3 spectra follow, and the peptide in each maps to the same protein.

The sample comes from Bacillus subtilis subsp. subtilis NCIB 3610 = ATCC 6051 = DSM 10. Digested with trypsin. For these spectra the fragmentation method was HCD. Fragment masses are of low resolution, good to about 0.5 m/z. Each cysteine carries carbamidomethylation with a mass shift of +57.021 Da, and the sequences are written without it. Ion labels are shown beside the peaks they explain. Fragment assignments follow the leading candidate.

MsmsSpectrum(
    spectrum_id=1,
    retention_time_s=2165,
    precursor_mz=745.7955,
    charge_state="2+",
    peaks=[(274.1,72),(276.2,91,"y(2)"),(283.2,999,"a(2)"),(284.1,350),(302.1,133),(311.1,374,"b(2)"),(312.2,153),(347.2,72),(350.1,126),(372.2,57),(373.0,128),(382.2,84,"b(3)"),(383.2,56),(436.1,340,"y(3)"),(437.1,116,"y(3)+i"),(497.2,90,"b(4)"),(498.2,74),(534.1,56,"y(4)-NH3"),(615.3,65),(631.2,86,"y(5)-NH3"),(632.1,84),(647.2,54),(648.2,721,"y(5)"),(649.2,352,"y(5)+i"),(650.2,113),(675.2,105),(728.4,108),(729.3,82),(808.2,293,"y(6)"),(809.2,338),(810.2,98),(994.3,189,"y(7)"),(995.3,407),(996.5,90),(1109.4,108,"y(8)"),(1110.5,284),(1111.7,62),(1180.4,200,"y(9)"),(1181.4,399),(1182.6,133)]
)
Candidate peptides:
1. FYADWCPDCTR (99%)

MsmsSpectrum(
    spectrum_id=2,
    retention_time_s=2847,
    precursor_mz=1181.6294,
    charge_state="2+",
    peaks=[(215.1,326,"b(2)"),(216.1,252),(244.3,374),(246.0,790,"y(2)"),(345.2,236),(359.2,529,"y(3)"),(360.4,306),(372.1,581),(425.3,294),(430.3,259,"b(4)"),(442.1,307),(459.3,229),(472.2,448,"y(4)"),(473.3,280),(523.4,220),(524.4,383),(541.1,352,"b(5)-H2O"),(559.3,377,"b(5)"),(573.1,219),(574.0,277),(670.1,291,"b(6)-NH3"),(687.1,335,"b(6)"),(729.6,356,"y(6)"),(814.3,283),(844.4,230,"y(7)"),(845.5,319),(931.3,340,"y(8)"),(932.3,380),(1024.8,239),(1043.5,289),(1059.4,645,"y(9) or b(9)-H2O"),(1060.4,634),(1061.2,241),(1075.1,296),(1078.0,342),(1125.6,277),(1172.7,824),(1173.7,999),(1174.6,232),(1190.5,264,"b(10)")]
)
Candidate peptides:
1. ITTNEQFNELIQSDKEIIVK (99%)

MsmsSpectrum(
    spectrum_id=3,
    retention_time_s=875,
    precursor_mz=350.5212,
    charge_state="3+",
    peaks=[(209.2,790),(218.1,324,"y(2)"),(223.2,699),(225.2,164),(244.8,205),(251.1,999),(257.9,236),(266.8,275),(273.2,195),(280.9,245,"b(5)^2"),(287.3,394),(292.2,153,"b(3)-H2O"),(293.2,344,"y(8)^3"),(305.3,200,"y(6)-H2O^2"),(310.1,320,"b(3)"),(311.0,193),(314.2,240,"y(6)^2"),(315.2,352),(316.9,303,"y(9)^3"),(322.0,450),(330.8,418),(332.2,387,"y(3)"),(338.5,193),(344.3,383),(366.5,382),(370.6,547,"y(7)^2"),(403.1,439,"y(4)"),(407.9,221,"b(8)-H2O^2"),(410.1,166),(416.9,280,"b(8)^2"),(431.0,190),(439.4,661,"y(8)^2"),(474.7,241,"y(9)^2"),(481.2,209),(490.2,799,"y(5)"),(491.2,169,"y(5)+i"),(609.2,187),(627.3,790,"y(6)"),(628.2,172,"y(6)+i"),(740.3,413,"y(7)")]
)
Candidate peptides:
1. TAHLHSANAK (99%)

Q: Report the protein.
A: Thioredoxin-like protein YdbP (ydbP, P96611).

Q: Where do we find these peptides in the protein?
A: ITTNEQFNELIQSDKEIIVK (4-23), FYADWCPDCTR (24-34), TAHLHSANAK (83-92).

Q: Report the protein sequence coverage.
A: In residues: 41 of 106, or 39%.